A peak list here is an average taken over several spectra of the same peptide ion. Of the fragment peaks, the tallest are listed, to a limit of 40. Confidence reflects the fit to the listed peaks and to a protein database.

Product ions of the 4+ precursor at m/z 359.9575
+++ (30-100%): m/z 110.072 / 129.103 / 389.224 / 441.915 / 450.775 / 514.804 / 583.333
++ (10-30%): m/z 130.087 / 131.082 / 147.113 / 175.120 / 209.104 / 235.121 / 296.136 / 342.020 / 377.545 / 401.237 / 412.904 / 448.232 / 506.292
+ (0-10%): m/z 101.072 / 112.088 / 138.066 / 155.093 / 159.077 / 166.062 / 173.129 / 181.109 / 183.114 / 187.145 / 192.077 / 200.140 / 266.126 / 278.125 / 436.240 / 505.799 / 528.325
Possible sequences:
1) LSAHQVQQTLRR (almost certain)
Modifications: none
Calculated mass: 1435.8008 Da
Explained intensity: 73%
Protein's organism: Escherichia coli
Order not fixed by the main ion series: Q7-R11
Annotated peaks: 175.120 y1+ | 401.237 y6++ | 450.775 y7++ | 514.804 y8++ | 583.333 y9++ | 389.224 y9+++ | 412.904 y10+++ | 441.915 y11+++ | 528.325 y4-NH3+ | 505.799 y8-H2O++ | 506.292 y8-NH3++ | 183.114 b2-H2O+ | 173.129 a2+ | 131.082 int(SA-CO) | 159.077 int(SA) | 181.109 int(AH-CO) | 209.104 int(AH) | 266.126 int(HQ) | 278.125 int(SAH-H2O) | 296.136 int(SAH) | 101.072 Imm-Q | 110.072 Imm-H | 112.088 Imm-R-NH3

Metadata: The analysed material came from Escherichia coli. The method of fragmentation was HCD.